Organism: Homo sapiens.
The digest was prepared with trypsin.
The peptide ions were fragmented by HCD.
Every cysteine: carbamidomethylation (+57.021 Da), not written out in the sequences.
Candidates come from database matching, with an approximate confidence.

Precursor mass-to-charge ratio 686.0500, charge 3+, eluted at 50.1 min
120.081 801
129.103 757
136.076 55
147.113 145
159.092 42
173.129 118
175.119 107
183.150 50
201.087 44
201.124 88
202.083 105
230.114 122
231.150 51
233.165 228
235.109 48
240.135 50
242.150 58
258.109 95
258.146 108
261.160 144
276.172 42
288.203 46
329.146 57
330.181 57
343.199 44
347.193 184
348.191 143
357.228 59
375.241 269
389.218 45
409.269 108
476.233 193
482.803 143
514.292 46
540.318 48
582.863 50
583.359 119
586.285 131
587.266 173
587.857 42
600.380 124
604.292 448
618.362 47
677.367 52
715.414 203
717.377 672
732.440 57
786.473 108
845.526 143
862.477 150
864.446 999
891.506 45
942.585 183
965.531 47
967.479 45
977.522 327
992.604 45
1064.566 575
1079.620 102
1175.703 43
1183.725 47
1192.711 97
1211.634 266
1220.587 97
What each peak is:
| m/z | ion |
|---|---|
| 147.11 | y1+ +K |
| 347.19 | y3+ +AE |
| 476.23 | y4+ +E |
| 604.29 | y5+ +Q |
| 717.38 | y6+ +I |
| 864.45 | y7+ +F |
| 977.52 | y8+ +L |
| 1064.57 | y9+ +S |
| 1211.63 | y10+ +F |
| 276.17 | b2+ +KF |
| 375.24 | b3+ +V |
| 732.44 | b6+ +KTQ |
| 845.53 | b7+ +L |
| 992.60 | b8+ +F |
| 1079.62 | b9+ +S |
| 540.32 | b9++ |
| 1192.71 | b10+ +L |
| 129.10 | y1-H2O+ |
| 258.15 | y2-H2O+ |
| 586.29 | y5-H2O+ |
| 587.27 | y5-NH3+ |
| 357.23 | b3-H2O+ |
| 715.41 | b6-NH3+ |
| 1175.70 | b10-NH3+ |
| 587.86 | b10-H2O++ |
| 173.13 | int. SL-CO |
| 201.09 | int. EA |
| 201.12 | int. SL |
| 230.11 | int. TQ |
| 233.17 | int. LF-CO |
| 235.11 | int. FS |
| 242.15 | int. QL |
| 258.11 | int. QE |
| 261.16 | int. LF |
| 329.15 | int. QEA |
| 330.18 | int. LFS-H2O |
| 343.20 | int. TQL |
| 348.19 | int. LFS |
| 389.22 | int. QLF |
| 120.08 | immonium F |
Putative peptide: KFVKTQLFSLFIQEAEK
Estimated confidence: very likely
Molecular formula: C98H154N22O26
Intensity explained: 81%
Cleavages seen: 12 of 16
Protein: DENN domain-containing protein 2D (DENND2D, Q9H6A0)
Location: 424-440
Species: Homo sapiens
Neutral mass: 2055.128 Da
Residues whose order the peaks leave open: K1-F2, K4-Q6, A15-E16